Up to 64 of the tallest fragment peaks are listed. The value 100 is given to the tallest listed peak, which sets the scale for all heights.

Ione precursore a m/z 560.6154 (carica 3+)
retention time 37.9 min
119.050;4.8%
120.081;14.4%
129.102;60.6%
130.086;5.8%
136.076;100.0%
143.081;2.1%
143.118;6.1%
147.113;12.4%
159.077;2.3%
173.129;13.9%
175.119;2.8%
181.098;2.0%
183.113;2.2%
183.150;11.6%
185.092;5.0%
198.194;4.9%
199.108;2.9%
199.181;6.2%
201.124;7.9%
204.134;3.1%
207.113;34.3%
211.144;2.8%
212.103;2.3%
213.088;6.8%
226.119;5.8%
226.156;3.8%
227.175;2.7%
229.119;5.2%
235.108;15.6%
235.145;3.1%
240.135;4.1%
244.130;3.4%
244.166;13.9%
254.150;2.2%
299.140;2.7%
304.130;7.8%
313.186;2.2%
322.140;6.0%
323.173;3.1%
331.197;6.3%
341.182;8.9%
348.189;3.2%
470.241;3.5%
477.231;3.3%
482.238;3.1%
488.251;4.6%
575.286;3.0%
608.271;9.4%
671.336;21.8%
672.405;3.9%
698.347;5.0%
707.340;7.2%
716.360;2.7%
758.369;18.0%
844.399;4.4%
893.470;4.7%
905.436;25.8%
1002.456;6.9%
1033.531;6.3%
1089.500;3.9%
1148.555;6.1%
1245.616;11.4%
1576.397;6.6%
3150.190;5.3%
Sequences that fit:
#1 YASLPDKFSPNESPK | high
Modifications: none; Theoretical neutral mass: 1678.8203 Da; Error: +2.4 ppm; Intensity explained: 77%; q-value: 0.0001; From protein: DUF5736 domain-containing protein (A0A3Q0KQF3); Species: Schistosoma mansoni
Assignments:
136.08  imm(Y)
129.10  y1-H2O
207.11  a2
905.44  y8
671.34  y6
758.37  y7
235.11  b2
120.08  imm(F)
244.17  y2
173.13  int. SL-CO
147.11  y1
183.15  int. LP-CO
1245.62  y11
341.18  int. PDK
201.12  int. SL
304.13  b3-H2O
213.09  int. PD
1033.53  y9
331.20  y3
1148.56  y10
322.14  b3
130.09  y1-NH3
185.09  int. SP
488.25  int. PDKF
226.16  y2-H2O
244.13  int. DK
575.29  int. PDKFS
211.14  int. LP
159.08  int. AS
212.10  int. PN
313.19  y3-H2O
183.11  int. SL-H2O
Likely interfering peptide: KNETKDPILLSGTHVMEGSGK (4+), giving y2 204.13, y4 348.19, y5 477.23, y6 608.27, y7 707.34, b6 716.36, y8 844.40, y11 1089.50

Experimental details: organism=Schistosoma mansoni. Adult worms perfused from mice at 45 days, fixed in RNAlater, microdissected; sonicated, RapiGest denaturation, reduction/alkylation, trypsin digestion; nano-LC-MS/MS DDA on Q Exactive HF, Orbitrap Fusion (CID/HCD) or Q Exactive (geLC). Sample details: material: esophageal fragment; time: adult, 45 days after mouse infection. The digestion used trypsin.